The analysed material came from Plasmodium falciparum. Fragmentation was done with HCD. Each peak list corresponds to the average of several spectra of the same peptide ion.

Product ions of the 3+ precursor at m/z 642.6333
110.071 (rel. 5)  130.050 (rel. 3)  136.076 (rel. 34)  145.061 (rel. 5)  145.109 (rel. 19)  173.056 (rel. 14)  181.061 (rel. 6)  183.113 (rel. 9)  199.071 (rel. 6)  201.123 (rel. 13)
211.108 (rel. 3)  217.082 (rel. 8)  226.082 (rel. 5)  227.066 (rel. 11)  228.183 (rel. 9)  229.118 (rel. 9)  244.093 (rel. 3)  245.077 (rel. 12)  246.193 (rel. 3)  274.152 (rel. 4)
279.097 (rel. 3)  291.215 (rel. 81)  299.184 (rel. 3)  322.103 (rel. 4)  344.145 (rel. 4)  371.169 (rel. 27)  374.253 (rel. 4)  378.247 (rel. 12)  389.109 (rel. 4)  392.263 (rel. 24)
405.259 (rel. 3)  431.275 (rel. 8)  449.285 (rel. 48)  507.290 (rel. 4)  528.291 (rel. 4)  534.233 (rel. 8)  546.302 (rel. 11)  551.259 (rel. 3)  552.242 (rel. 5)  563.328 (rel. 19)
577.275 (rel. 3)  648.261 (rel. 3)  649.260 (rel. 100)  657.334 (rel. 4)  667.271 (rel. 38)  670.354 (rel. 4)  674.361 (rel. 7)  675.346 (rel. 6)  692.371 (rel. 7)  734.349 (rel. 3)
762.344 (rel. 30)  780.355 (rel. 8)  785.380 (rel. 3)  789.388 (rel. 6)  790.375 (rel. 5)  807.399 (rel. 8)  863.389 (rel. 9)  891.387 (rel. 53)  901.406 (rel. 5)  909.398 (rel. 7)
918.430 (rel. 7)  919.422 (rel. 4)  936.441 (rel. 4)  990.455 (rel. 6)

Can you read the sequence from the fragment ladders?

The precursor at m/z 642.6333 with charge 3+ has a neutral mass of 1924.878 Da.

Starting from water plus a proton (19.018), the y series reads from the C-terminus:
y1 291.215: +272.197 = K(+144.10)
y2 392.263: +101.048 = T
y3 449.285: +57.022 = G
y4 563.328: +114.043 = N
y5 692.371: +129.043 = E
y6 807.399: +115.028 = D
y7 936.441: +129.042 = E
Last y ion to whole peptide (MH+): 989.44 = a stretch of undetermined residues

Series: b; read from: N-terminus; start: a proton (1.007):
b(n) 371.169: +370.162 = a stretch of undetermined residues
b(n) 534.233: +163.064 = Y
b(n) 649.260: +115.027 = D
b(n) 762.344: +113.084 = L/I
b(n) 891.387: +129.043 = E
b(n) 990.455: +99.068 = V

Combined: <370.162>YDLEVEDENGTK(itraq4). These steps give only the mass of each gap. Mass does not tell L from I, so L stands for either.

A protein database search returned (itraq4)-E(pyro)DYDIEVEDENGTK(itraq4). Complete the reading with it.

Gap 370.162 -> (itraq4)-E(pyro)D (370.161)
The whole peptide comes to 1924.878 Da, against 1924.878 measured.

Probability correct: 99%
Peaks accounted for:
136.08 → imm Y
145.11 → cleaved tag
201.12 → internal DI-CO
217.08 → internal ED-CO
226.08 → internal EN-H2O
227.07 → internal ED-H2O
229.12 → internal DI
244.09 → internal EN
245.08 → internal ED
279.10 → internal DY
291.22 → y1
344.15 → internal VED
371.17 → b2
374.25 → y2-H2O
392.26 → y2
431.28 → y3-H2O
449.29 → y3
534.23 → b3
546.30 → y4-NH3
563.33 → y4
649.26 → b4
674.36 → y5-H2O
675.35 → y5-NH3
692.37 → y5
734.35 → a5
762.34 → b5
789.39 → y6-H2O
790.38 → y6-NH3
807.40 → y6
863.39 → a6
891.39 → b6
918.43 → y7-H2O
919.42 → y7-NH3
936.44 → y7
990.46 → b7